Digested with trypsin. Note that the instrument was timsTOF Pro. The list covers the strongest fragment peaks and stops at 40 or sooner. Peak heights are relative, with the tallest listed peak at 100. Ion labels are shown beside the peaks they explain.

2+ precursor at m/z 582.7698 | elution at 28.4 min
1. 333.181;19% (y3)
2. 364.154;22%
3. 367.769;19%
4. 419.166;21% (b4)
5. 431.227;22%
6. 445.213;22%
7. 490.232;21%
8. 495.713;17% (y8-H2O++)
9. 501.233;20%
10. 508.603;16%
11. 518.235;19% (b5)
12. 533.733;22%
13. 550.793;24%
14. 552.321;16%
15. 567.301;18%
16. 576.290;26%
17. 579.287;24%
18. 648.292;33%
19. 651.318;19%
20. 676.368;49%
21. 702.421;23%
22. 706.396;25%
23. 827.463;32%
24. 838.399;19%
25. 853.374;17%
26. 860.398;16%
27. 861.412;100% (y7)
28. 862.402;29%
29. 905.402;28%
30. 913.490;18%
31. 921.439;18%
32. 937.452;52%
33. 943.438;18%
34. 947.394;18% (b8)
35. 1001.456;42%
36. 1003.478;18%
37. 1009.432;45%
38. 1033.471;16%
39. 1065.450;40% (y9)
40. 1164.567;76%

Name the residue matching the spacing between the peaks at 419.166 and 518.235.
Gap: 99.069 | Match: valine (V) | Residue mass: 99.068

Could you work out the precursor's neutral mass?
Result 1163.525 Da; calc: (m/z − 1.00728) × 2.

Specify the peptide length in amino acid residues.
10 residues long.

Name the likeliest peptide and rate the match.
VGM[+15.9949]DVQWDAK
Confidence in the match: 99%
Runners-up: n/a

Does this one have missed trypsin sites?
It has none.

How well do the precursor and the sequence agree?
Compared with the calculated m/z (582.7713), the error amounts to -2.6 ppm.